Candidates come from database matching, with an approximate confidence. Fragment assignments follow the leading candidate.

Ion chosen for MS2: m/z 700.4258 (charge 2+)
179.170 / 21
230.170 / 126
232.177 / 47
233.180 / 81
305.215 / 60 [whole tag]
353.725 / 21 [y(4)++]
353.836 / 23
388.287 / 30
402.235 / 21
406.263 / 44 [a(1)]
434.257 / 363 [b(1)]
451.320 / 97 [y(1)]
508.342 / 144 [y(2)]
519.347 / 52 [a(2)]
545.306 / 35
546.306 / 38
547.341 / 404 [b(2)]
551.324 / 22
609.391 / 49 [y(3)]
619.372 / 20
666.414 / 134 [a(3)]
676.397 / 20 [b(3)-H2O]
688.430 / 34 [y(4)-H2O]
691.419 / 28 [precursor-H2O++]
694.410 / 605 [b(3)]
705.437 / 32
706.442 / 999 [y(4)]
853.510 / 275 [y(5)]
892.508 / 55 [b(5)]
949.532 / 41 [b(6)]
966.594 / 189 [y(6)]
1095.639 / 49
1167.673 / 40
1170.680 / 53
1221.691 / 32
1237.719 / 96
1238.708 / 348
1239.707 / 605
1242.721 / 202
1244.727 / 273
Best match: (+304.21)-ELFPTGK(+304.21) (0.99)
Chemical formula: C53[13C]14H108N10[15N]4O17
Calculated monoisotopic mass: 1398.8368 Da
Precursor error: +0.2 ppm
Matched intensity: 62%
Backbone bonds with an ion: 6 of 6
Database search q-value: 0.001
Precursor neutral mass: 1398.837 Da
Order not fixed by the main ion series: none

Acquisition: The sample comes from Mus musculus. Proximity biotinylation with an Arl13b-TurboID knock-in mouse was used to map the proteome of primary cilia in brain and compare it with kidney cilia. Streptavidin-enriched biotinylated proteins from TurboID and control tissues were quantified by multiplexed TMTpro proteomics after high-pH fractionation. Sample details: extract: streptavidin-enriched biotinylated proteins; fraction: fraction 8. The digest was prepared with trypsin. Fragmentation by HCD.